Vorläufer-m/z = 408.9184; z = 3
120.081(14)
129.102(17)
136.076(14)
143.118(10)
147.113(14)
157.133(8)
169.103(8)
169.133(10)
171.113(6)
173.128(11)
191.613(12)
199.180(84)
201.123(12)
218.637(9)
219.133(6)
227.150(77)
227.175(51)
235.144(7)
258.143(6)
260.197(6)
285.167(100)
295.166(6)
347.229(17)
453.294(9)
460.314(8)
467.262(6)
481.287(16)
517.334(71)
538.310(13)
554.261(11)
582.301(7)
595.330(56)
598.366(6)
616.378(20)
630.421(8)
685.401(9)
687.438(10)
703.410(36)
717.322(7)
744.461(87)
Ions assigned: 147.11 y1 | 260.20 y2 | 347.23 y3 | 460.31 y4 | 517.33 y5 | 630.42 y6 | 687.44 y7 | 744.46 y8 | 285.17 b2 | 191.61 b3^2 | 481.29 b4 | 538.31 b5 | 595.33 b6 | 129.10 y1-18 | 453.29 a4 | 143.12 internal-GL-28 | 171.11 internal-GL | 173.13 internal-LS-28 | 201.12 internal-LS | 258.14 internal-GLS
Leading candidate: RQPVGGLGLSIK
Certainty: confident
Runners-up: none found
Mods: none | Theoretical neutral mass: 1223.7350 Da | Mass error: -1.3 ppm | Measured neutral mass: 1223.733 Da

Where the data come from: Sample details: run type: standard. The spectra were recorded with HCD fragmentation. Source: synthetic peptides.